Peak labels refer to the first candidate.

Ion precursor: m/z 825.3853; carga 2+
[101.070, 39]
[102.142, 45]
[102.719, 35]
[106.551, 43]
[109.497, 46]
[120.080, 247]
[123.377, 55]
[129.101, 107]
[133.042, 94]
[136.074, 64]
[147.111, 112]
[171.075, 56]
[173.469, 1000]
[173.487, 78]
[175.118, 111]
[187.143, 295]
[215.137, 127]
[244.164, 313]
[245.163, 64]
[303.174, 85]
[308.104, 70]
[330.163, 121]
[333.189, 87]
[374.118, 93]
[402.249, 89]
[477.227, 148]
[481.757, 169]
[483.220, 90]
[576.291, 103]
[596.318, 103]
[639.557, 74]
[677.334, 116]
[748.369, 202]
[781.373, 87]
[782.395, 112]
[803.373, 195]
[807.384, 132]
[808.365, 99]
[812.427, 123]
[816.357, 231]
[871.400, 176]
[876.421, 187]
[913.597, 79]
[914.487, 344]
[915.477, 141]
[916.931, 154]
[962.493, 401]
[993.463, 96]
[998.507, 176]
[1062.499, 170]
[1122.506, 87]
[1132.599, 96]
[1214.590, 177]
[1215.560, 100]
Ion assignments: {"y1 +R": 175.118, "y2 +Q": 303.174, "y5 +M(ox)QV": 677.334, "y6 +A": 748.369, "y7 +Q": 876.421, "y8 +W": 1062.499, "b2 +TL": 215.137, "b3 +D": 330.163, "y7-CH4SO": 812.427, "y8-CH4SO": 998.507, "a2": 187.143, "imm. Q": 101.070}
Sequence: TLDEEWQAM(ox)QVQR
Confidence in the match: 99%
Molecular formula: C69H108N20O25S; Error: +2.7 ppm; Cleavages seen: 8 of 12; Observed mass: 1648.756 Da; Residues whose order the peaks leave open: T1-L2, M9-V11

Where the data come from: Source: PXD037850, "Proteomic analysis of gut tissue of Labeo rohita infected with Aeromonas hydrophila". The sample material stems from Labeo rohita. Sample details: material: intestine tissue; treatment: vehicle (PBS injection); time: 48 hours post infection. Digestion protease: trypsin. Instrument and fragmentation method: Orbitrap Fusion, HCD.